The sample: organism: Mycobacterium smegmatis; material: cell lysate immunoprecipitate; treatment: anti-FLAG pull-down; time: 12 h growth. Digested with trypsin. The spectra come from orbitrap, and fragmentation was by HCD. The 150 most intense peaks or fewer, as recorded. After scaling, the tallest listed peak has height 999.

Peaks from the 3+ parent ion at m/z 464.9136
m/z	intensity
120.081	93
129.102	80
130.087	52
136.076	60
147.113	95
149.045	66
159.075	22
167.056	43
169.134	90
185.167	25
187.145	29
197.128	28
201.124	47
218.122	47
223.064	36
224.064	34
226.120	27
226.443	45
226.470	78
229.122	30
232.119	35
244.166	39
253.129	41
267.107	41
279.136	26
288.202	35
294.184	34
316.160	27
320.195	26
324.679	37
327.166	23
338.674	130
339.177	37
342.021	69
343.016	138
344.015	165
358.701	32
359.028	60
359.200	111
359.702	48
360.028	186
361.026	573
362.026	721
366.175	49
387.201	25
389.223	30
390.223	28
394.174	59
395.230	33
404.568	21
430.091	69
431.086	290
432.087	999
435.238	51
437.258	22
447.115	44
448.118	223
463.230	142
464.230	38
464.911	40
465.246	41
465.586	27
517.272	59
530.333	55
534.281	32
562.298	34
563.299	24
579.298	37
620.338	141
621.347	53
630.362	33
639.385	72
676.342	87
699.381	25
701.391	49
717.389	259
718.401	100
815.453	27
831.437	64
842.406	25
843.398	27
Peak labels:
y(1): 147.113
y(2): 294.184
y(3): 395.230
y(5): 620.338
y(6): 717.389
y(6)^2: 359.200
y(7): 831.437
y(9)^2: 534.281
b(2): 197.128
b(4): 463.230
b(4)^2: 232.119
b(5): 562.298
b(6): 676.342
b(6)^2: 338.674
b(7)^2: 387.201
y(1)-18: 129.102
y(1)-17: 130.087
y(6)-18: 699.381
a(2): 169.134
a(4): 435.238
precursor^3: 464.911
int(PQT): 327.166
int(VEH): 366.175
int(VEHV): 465.246
immonium F: 120.081
b(6)^2+i: 339.177
y(6)^2+i: 359.702
b(4)+i: 464.230
b(5)+i: 563.299
y(5)+i: 621.347
Hits:
#1 PVEHVNPPQTFK - very strong, 99%
PTMs: none; Error: -0.6 ppm; Matched intensity: 28%; Bonds covered: 9 of 11; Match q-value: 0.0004; Neutral mass: 1391.719 Da; Residues whose order the peaks leave open: P1-V2, P8-Q9